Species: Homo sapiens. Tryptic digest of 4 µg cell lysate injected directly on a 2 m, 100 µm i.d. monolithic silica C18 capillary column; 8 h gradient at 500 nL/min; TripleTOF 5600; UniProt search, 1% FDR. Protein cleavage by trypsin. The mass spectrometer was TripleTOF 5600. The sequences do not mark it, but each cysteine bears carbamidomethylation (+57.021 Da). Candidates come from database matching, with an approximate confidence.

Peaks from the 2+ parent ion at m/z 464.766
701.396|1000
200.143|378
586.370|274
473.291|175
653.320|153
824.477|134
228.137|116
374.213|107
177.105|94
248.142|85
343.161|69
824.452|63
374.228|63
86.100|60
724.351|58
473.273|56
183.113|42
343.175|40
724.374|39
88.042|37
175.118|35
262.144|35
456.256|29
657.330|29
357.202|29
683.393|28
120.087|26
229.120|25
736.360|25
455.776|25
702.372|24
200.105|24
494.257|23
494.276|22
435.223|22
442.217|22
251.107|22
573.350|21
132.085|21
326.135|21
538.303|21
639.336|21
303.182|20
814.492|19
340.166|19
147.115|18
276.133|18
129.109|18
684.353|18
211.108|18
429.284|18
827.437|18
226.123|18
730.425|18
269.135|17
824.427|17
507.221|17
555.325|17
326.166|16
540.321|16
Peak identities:
175.118,y1
303.182,y2
374.213,y3
473.291,y4
586.370,y5
701.396,y6
814.492,y7
228.137,b2
343.161,b3
683.393,y6-H2O
211.108,b2-NH3
326.135,b3-NH3
456.256,parent-NH3^2+
200.105,int AQ
229.120,int ID
Putative peptide: NIDLVAQR [99%]
Formula: C39H69N13O13
Intensity explained: 50%
Bonds covered: 7 of 7
Protein match: Vesicle-associated membrane protein 7 (VAMP7, P51809)
Protein's organism: Homo sapiens
Observed mass: 927.517 Da